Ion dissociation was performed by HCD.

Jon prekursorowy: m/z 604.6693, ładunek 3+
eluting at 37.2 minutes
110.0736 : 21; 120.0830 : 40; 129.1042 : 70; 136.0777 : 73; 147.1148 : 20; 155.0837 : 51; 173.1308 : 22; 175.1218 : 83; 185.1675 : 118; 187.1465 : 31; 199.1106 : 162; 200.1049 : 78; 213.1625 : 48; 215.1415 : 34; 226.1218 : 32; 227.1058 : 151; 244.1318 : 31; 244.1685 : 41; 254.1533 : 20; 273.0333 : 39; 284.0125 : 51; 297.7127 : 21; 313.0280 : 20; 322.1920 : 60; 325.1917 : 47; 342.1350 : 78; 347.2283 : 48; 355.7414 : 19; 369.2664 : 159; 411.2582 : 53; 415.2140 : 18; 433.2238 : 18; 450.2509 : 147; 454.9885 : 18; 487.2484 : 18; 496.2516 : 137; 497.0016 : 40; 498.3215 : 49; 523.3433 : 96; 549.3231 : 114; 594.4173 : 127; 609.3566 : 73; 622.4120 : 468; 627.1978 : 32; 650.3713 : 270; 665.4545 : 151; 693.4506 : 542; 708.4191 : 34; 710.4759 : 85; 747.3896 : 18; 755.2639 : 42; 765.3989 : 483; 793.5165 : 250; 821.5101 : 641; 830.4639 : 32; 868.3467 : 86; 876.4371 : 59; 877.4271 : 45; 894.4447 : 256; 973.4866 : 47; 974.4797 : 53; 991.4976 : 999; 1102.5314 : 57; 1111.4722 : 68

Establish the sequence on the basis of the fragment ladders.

The precursor ion at m/z 604.6693 carries charge 3+, so its neutral mass is 1810.986 Da.

y ions, from the C-terminus, starting at water plus a proton (19.018):
y1 175.1218: +156.1040 = R
y2 322.1920: +147.0702 = F
y3 450.2509: +128.0589 = Q
y4 549.3231: +99.0722 = V
y5 650.3713: +101.0482 = T
y6 765.3989: +115.0276 = D
y7 894.4447: +129.0458 = E
y8 991.4976: +97.0529 = P
Going from the last y ion to the whole peptide (MH+): 820.50 = an unresolved gap

Series: b; read from: N-terminus; start: a proton (1.007):
b2 213.1625: +212.1552 = possibly L/I + V (order not shown)
b3 369.2664: +156.1039 = R
b5 523.3433: +154.0769 = possibly G + P (order not shown)
b6 622.4120: +99.0687 = V
b7 693.4506: +71.0386 = A
b8 821.5101: +128.0595 = Q

Sequence with mass gaps: [212.1552 Da]R[154.0769 Da]VAQPEDTVQFR.

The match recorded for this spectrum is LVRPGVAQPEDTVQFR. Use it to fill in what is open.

212.1552 Da is LV, whose residues add up to 212.152.
154.0769 Da is PG, whose residues add up to 154.074.
Total: 1810.969 Da calculated, 1810.986 Da from the precursor.

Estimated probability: 0.99
Fragment ions: 175.12 (y1); 322.19 (y2); 450.25 (y3); 549.32 (y4); 650.37 (y5); 765.40 (y6); 894.44 (y7); 991.50 (y8); 496.25 (y8 2+); 213.16 (b2); 369.27 (b3); 523.34 (b5); 622.41 (b6); 693.45 (b7); 347.23 (b7 2+); 821.51 (b8); 411.26 (b8 2+); 433.22 (y3-NH3); 747.39 (y6-H2O); 876.44 (y7-H2O); 973.49 (y8-H2O); 974.48 (y8-NH3); 487.25 (y8-H2O 2+); 1102.53 (y9-NH3); 185.17 (a2); 594.42 (a6); 665.45 (a7); 793.52 (a8); 155.08 (internal PG); 199.11 (internal PE-CO); 200.10 (internal AQ); 226.12 (internal QP); 227.11 (internal PE); 254.15 (internal PGV); 325.19 (internal PGVA); 342.14 (internal PED); 120.08 (immonium F)